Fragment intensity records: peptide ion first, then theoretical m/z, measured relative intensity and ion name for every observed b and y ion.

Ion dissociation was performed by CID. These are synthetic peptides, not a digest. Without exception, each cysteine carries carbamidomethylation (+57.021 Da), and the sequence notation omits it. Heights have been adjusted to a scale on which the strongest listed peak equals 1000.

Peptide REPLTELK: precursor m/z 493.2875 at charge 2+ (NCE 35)
147.113 <60> = y1+
260.197 <410> = y2+
286.151 <50> = b2+
363.693 <20> = b6++
383.204 <10> = b3+
389.239 <20> = y3+
420.235 <20> = b7++
496.288 <10> = b4+
597.336 <70> = b5+
700.424 <70> = y6+
726.378 <1000> = b6+
829.467 <10> = y7+
839.462 <340> = b7+

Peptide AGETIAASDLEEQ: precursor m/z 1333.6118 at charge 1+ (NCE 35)
472.240 <30> = b5+
518.246 <10> = y4+
543.277 <50> = b6+
614.314 <90> = b7+
633.273 <10> = y5+
701.346 <70> = b8+
720.305 <140> = y6+
791.342 <260> = y7+
816.373 <260> = b9+
862.379 <410> = y8+
929.457 <350> = b10+
975.463 <80> = y9+
1058.500 <650> = b11+
1076.511 <70> = y10+
1187.543 <1000> = b12+
1205.553 <30> = y11+
1262.575 <20> = y12+

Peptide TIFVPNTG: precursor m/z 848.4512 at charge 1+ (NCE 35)
362.207 <40> = b3+
388.183 <1000> = y4+
461.276 <80> = b4+
487.251 <90> = y5+
558.329 <10> = b5+
634.320 <150> = y6+
672.372 <40> = b6+
773.419 <170> = b7+

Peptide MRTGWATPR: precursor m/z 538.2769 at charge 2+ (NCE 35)
175.119 <250> = y1+
272.172 <250> = y2+
288.149 <286> = b2+
373.219 <143> = y3+
389.197 <643> = b3+
444.257 <250> = y4+
446.218 <36> = b4+
451.221 <71> = b8++
472.757 <250> = y8++
630.336 <143> = y5+
632.297 <107> = b5+
687.357 <357> = y6+
703.334 <179> = b6+
788.405 <1000> = y7+
804.382 <607> = b7+
901.435 <143> = b8+

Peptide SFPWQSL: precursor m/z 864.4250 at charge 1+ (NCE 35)
347.193 <20> = y3+
518.240 <10> = b4+
630.325 <1000> = y5+
646.298 <110> = b5+
733.330 <90> = b6+

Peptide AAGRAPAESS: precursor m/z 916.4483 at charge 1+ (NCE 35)
322.124 <10> = y3+
356.204 <230> = b4+
393.162 <10> = y4+
427.241 <170> = b5+
490.214 <220> = y5+
561.251 <120> = y6+
595.331 <140> = b7+
717.353 <30> = y7+
724.374 <1000> = b8+
774.374 <120> = y8+
811.406 <260> = b9+
845.411 <30> = y9+

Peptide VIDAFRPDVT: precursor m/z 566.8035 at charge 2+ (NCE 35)
213.160 <180> = b2+
219.134 <20> = y2+
328.187 <120> = b3+
399.224 <100> = b4+
400.227 <20> = b7++
431.214 <280> = y4+
457.740 <50> = b8++
460.727 <30> = y8++
507.274 <720> = b9++
517.269 <100> = y9++
546.292 <120> = b5+
587.315 <170> = y5+
702.393 <400> = b6+
734.383 <270> = y6+
805.420 <150> = y7+
914.473 <60> = b8+
920.447 <1000> = y8+
1013.541 <190> = b9+
1033.531 <20> = y9+

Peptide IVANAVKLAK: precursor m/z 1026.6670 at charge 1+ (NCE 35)
331.234 <20> = y3+
398.240 <30> = b4+
459.329 <130> = y4+
469.277 <100> = b5+
558.397 <60> = y5+
568.345 <190> = b6+
629.434 <40> = y6+
696.440 <150> = b7+
743.477 <60> = y7+
809.524 <1000> = b8+
814.515 <120> = y8+
880.561 <920> = b9+
913.583 <20> = y9+